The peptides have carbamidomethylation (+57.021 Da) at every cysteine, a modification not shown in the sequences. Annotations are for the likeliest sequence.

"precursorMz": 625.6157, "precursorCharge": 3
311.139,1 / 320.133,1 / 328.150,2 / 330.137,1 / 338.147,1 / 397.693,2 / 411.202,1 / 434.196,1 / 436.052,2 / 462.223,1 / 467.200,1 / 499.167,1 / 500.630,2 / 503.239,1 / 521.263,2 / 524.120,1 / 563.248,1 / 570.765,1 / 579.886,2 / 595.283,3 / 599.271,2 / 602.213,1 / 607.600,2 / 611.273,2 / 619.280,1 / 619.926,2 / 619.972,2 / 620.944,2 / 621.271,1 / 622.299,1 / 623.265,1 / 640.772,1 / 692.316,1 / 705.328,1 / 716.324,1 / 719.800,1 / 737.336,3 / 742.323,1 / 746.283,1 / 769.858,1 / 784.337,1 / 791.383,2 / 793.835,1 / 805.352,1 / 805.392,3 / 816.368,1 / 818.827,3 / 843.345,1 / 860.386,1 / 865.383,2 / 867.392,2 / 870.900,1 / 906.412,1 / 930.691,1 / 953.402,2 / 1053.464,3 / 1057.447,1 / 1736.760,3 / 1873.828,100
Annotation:
y5: 521.263
y6: 622.299
y7: 737.336
y9: 953.402
y12^2+: 640.772
b3: 338.147
b5: 595.283
b13^2+: 742.323
y5-18: 503.239
y16-18^2+: 860.386
b3-18: 320.133
b14-17^2+: 784.337
p-17^3+: 619.926
Best hit: HEAEKPETSEN[Deamidated]TETSGK [85%]
Modifications: deamidation on N11; Theoretical neutral mass: 1873.8177 Da; Precursor mass error: +4.0 ppm; Intensity explained: 11%; Cleavages seen: 7 of 16; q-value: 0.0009; Organism: Mus musculus; Residues whose order the peaks leave open: H1-A3, E4-K5, P6-T8, S9-E10, T14-K17

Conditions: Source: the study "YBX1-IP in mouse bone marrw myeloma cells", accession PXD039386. The analysed material came from Mus musculus. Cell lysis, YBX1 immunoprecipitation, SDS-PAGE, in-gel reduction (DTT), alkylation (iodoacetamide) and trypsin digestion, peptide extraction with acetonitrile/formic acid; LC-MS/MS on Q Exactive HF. Protein cleavage by trypsin. Instrument and fragmentation method: Q Exactive HF, CID.